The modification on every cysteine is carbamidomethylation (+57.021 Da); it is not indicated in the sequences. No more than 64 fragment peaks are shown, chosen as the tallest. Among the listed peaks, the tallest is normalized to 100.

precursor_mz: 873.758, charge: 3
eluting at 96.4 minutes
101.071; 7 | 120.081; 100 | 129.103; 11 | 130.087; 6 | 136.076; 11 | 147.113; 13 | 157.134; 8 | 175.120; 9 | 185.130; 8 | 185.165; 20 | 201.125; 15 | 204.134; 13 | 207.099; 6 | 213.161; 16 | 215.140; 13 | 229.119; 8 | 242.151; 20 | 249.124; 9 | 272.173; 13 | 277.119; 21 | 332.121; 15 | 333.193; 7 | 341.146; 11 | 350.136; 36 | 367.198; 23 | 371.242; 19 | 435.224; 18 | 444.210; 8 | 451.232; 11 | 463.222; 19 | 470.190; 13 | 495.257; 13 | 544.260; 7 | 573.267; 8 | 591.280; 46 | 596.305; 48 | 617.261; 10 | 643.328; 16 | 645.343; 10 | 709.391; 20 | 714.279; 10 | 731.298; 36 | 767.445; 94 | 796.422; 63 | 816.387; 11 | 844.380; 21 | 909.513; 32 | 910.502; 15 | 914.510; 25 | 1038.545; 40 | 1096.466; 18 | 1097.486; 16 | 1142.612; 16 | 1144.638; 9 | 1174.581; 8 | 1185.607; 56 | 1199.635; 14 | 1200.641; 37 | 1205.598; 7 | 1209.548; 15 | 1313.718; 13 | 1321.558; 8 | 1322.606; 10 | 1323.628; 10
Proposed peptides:
1. FSDLQPQDEFNIFEISLTQYGK [0.99]
Explained intensity: 61%
Bonds covered: 15 of 21
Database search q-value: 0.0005
Protein: MIP05510p (CG12973, Q9VP43)
Protein's organism: Drosophila melanogaster
Neutral mass: 2618.252 Da
Peaks accounted for: y1 147.113; y2 204.134; y3 367.198; y4 495.257; y5 596.305; y6 709.391; y7 796.422; y8 909.513; y9 1038.545; y10 1185.607; b3 350.136; b4 463.222; b5 591.280; b7 816.387; b11 1321.558; y1-18 129.103; y1-17 130.087; b3-18 332.121; b5-18 573.267; a4 435.224; internal IS 201.125; internal LT 215.140; internal DL 229.119; internal LQ 242.151; internal EF-28 249.124; internal EF 277.119; internal PQD 341.146; internal SDLQ 444.210; internal PQDE 470.190; internal PQDEF 617.261; internal PQDEFN 731.298; immonium Q 101.071; immonium F 120.081; immonium Y 136.076
Likely interfering peptide: IVTDDVPVFM[+15.9949]GLIGDLFPALDVPR, 3+, precursor 872.47. Ions: y1 175.120; b2 213.161; y2 272.173; y3 371.242; b5 544.260; b6 643.328; y7 767.445; y8 914.510

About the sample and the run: The sample analysed here came from Drosophila melanogaster. Sample details: strain: w1118; material: sperm from seminal vesicles; time: 7 days old; medium: cornmeal medium. Digestion of the proteins employed trypsin. Tandem mass spectra were obtained on Q Exactive.